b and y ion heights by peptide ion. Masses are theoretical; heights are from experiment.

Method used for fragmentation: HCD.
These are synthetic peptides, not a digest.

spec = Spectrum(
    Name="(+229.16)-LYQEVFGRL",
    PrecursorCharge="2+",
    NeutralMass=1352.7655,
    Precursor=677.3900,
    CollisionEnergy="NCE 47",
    ms2={343.254: (100, "b1"), 763.419: (64, "b4"), 506.318: (59, "b2"), 634.376: (48, "b3"), 591.361: (13, "y5"), 345.224: (12, "y3"), 1011.526: (12, "y8"), 288.203: (10, "y2"), 862.487: (10, "b5"), 132.102: (5, "y1"), 720.404: (4, "y6"), 848.462: (4, "y7"), 1009.556: (1, "b6")}
)

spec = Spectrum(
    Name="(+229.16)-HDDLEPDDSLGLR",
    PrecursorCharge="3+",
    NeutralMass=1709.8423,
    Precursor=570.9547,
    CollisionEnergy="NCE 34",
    ms2={299.145: (100, "b3²⁺"), 597.283: (90, "b3"), 872.447: (76, "y8"), 436.727: (54, "y8²⁺"), 839.410: (36, "b5"), 710.367: (34, "b4"), 775.394: (34, "y7"), 660.367: (33, "y6"), 545.341: (29, "y5"), 355.687: (21, "b4²⁺"), 420.208: (20, "b5²⁺"), 345.224: (15, "y3"), 175.119: (10, "y1"), 482.256: (9, "b2"), 367.229: (8, "b1"), 458.309: (8, "y4"), 241.632: (4, "b2²⁺"), 1001.490: (3, "y9"), 184.118: (2, "b1²⁺"), 288.203: (2, "y2")}
)

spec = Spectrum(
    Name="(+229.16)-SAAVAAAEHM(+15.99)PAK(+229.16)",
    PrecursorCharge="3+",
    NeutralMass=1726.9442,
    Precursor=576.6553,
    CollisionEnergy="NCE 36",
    ms2={544.366: (100, "y3"), 519.282: (50, "b9²⁺"), 900.499: (28, "b8"), 376.276: (16, "y1"), 592.800: (14, "b10²⁺"), 629.382: (13, "b5"), 700.419: (12, "b6"), 771.456: (12, "b7"), 558.345: (10, "b4"), 414.734: (7, "y5²⁺"), 447.313: (7, "y2"), 691.401: (6, "y4"), 459.276: (5, "b3"), 272.686: (3, "y3²⁺"), 346.204: (3, "y4²⁺"), 388.239: (3, "b2"), 317.202: (2, "b1")}
)

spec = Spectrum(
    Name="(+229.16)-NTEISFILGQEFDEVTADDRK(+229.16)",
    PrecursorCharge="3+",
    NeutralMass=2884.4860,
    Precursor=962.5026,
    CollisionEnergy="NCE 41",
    ms2={574.303: (100, "b3"), 774.419: (84, "b5"), 921.488: (76, "b6"), 376.276: (56, "y1"), 687.387: (51, "b4"), 647.404: (44, "y3"), 1034.572: (41, "b7"), 532.377: (35, "y2"), 344.213: (32, "b1"), 266.692: (31, "y2²⁺"), 324.206: (30, "y3²⁺"), 581.817: (22, "y8²⁺"), 445.261: (21, "b2"), 1162.627: (17, "y8"), 934.516: (13, "y6"), 1033.584: (12, "y7"), 762.431: (10, "y4"), 517.296: (9, "y7²⁺"), 1147.656: (9, "b8"), 1277.653: (7, "y9"), 1424.722: (7, "y10"), 833.468: (6, "y5"), 1204.677: (6, "b9"), 926.468: (5, "y14²⁺"), 381.719: (4, "y4²⁺"), 467.761: (4, "y6²⁺"), 712.865: (4, "y10²⁺"), 869.926: (4, "y13²⁺"), 1553.765: (4, "y11"), 1738.844: (4, "y13"), 1851.929: (4, "y14")}
)

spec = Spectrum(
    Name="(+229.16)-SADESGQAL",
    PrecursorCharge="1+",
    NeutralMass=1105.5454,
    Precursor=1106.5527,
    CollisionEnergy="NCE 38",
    ms2={503.266: (100, "b3"), 632.309: (34, "b4"), 317.202: (31, "b1"), 904.421: (30, "b7"), 388.239: (20, "b2"), 719.341: (20, "b5"), 776.362: (20, "b6"), 975.458: (10, "b8"), 132.102: (2, "y1")}
)

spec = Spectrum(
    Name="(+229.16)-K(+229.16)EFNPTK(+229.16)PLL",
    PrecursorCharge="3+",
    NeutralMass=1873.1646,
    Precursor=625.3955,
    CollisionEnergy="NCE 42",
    ms2={489.295: (100, "b4²⁺"), 358.739: (77, "b2²⁺"), 432.273: (35, "b3²⁺"), 977.582: (34, "b4"), 897.597: (28, "y6"), 342.239: (27, "y3"), 588.345: (25, "b6²⁺"), 699.497: (24, "y4"), 537.821: (16, "b5²⁺"), 245.186: (15, "y2"), 587.428: (15, "b1"), 294.218: (14, "b1²⁺"), 716.471: (14, "b2"), 863.539: (10, "b3"), 800.544: (9, "y5"), 1175.682: (7, "b6"), 766.974: (6, "b7²⁺"), 1158.708: (5, "y8"), 1011.640: (4, "y7"), 506.324: (3, "y7²⁺"), 132.102: (2, "y1"), 449.302: (2, "y6²⁺"), 1074.635: (2, "b5"), 1287.751: (2, "y9")}
)

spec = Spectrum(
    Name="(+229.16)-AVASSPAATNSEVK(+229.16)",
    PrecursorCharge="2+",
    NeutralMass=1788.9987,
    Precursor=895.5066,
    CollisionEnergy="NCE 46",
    ms2={301.207: (100, "b1"), 400.276: (60, "b2"), 471.313: (44, "b3"), 376.276: (31, "y1"), 558.345: (29, "b4"), 645.377: (18, "b5"), 475.344: (16, "y2"), 813.467: (7, "b7"), 691.419: (5, "y4"), 604.387: (4, "y3"), 805.462: (2, "y5"), 884.504: (2, "b8"), 906.509: (2, "y6"), 977.547: (1, "y7")}
)

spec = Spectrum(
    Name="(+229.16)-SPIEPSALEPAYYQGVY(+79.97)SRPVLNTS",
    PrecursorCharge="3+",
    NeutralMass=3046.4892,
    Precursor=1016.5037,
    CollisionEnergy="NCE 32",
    ms2={656.382: (100, "b4"), 1153.630: (94, "b9"), 911.504: (53, "b7"), 1272.598: (44, "y11"), 1024.588: (30, "b8"), 1116.509: (25, "y9"), 947.940: (19, "y16²⁺"), 527.339: (16, "b3"), 873.479: (16, "y8"), 317.202: (13, "b1"), 840.466: (12, "b6"), 630.346: (11, "y6"), 1209.583: (9, "b19²⁺"), 1321.720: (9, "b11"), 786.447: (8, "y7"), 1215.577: (7, "y10"), 1563.720: (7, "y13"), 1484.783: (6, "b12"), 207.098: (5, "y2"), 700.832: (5, "y12²⁺"), 321.140: (3, "y3"), 1307.643: (3, "b21²⁺"), 434.225: (2, "y4"), 782.364: (2, "y13²⁺"), 863.895: (2, "y14²⁺"), 1647.847: (2, "b13"), 1726.784: (2, "y14"), 1894.874: (2, "y16"), 636.803: (1, "y11²⁺"), 1364.185: (1, "b22²⁺")}
)